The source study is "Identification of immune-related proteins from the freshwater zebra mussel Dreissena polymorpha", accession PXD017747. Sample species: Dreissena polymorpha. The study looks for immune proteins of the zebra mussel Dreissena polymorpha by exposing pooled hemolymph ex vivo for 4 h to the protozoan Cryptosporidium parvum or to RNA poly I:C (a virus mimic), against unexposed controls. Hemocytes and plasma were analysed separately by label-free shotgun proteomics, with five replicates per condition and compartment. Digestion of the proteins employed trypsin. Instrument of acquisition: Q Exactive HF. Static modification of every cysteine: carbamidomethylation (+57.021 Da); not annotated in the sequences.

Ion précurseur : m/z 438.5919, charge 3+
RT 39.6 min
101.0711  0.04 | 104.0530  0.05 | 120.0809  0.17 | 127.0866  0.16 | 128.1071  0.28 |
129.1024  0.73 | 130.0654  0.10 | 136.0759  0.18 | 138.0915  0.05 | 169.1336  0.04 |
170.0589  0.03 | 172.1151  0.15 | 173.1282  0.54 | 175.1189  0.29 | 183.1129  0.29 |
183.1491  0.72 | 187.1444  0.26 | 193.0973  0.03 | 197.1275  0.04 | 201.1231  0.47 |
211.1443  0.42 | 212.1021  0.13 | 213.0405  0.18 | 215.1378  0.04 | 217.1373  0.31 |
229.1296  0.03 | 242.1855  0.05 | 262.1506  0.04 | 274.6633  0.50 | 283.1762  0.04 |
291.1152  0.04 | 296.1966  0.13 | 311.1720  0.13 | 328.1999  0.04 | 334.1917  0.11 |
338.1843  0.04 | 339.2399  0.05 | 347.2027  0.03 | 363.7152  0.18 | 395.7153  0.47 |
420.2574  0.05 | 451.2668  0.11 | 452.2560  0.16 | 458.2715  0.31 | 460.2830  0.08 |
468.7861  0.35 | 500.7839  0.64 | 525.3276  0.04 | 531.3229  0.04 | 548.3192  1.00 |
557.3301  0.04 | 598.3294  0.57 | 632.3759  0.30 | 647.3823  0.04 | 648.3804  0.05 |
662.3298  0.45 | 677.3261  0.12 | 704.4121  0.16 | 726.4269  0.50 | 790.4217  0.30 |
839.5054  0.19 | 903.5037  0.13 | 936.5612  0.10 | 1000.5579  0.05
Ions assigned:
mz,ion
175.1189,y1 +R
262.1506,y2 +S
458.2715,y4 +PV
662.3298,y6 +GM(ox)
790.4217,y7 +K
395.7153,y7^2+
903.5037,y8 +L
452.2560,y8^2+
1000.5579,y9 +P
500.7839,y9^2+
334.1917,y9^3+
557.3301,y10^2+ +I
201.1231,b2 +VT
598.3294,y6-CH4SO
726.4269,y7-CH4SO
363.7152,y7-CH4SO^2+
839.5054,y8-CH4SO
420.2574,y8-CH4SO^2+
936.5612,y9-CH4SO
468.7861,y9-CH4SO^2+
525.3276,y10-CH4SO^2+
548.3192,y10-H2O^2+
183.1129,b2-H2O
296.1966,b3-H2O
173.1282,a2
169.1336,internal PV-CO
183.1491,internal IP-CO
187.1444,internal TI-CO
197.1275,internal PV
211.1443,internal IP
215.1378,internal TI
242.1855,internal LK
339.2399,internal PLK
104.0530,M immonium
Leading candidate: VTIPLKGM(ox)PVSR
Probability: 99%
Modified residues: oxidation on M8
Elemental formula: C58H104N16O16S
Monoisotopic mass: 1312.7537 Da
Protein: Reelin (DPMN_131701, A0A9D4FR46)
Protein positions: 1614-1625
Taxon: Dreissena polymorpha
Observed mass: 1312.754 Da